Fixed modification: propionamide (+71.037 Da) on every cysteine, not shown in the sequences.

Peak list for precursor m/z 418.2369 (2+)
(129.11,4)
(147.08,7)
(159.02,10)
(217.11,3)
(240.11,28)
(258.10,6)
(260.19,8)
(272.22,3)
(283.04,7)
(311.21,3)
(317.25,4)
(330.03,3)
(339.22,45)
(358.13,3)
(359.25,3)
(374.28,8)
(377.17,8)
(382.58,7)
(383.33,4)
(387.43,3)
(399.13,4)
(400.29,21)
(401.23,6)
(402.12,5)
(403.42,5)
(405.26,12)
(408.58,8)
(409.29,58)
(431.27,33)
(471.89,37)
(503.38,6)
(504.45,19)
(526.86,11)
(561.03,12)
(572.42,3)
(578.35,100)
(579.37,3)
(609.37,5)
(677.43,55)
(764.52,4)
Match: ASVFGNLK 0.99
Modified residues: none | Theoretical neutral mass: 834.4600 Da | Error: -0.8 ppm | Precursor neutral mass: 834.459 Da | Order not shown by the fragments: none
Labelled peaks: y(1)-H2O 129.11; y(1) 147.08; b(2) 159.02; b(3)-H2O 240.11; b(3) 258.10; y(2) 260.19; y(6)²⁺ 339.22; y(3) 374.28; a(4) 377.17; b(4) 405.26; parent-H2O²⁺ 409.29; y(4) 431.27; y(5) 578.35; y(5)+i 579.37; y(6) 677.43; y(7) 764.52

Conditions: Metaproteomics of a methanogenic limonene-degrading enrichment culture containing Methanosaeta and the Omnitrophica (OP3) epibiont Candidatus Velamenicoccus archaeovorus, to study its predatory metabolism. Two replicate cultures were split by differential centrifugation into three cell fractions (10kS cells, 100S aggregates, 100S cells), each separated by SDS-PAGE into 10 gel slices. Recorded for this sample: run type: fraction series; organism: Methanosaeta and Candidatus Velamenicoccus archaeovorus (enrichment culture); material: cells; medium: methanogenic medium with limonene as carbon source; fraction: gel slice 02. Cleavage enzyme: trypsin. The spectra come from LTQ Orbitrap Velos, and fragmentation was by CID. Fragment m/z values are accurate only to about 0.5.